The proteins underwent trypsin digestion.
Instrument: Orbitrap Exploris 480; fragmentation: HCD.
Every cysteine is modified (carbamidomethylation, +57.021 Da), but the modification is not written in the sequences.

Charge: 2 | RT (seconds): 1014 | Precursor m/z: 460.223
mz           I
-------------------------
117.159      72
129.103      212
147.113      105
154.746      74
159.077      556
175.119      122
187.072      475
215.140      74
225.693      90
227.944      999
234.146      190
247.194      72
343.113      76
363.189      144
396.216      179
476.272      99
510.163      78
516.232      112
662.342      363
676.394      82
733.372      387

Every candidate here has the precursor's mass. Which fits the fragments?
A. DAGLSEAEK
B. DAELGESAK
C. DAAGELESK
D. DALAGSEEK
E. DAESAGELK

DAAGELESK, listed as C. Count of matched b and y ions: 3 for A, 3 for B, 7 for C, 3 for D and 3 for E.

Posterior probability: 0.99
Fragment ions: y1-18 at 129.103 | y1 at 147.113 | a2 at 159.077 | b2 at 187.072 | y2 at 234.146 | y3 at 363.189 | y4 at 476.272 | y6 at 662.342 | y7 at 733.372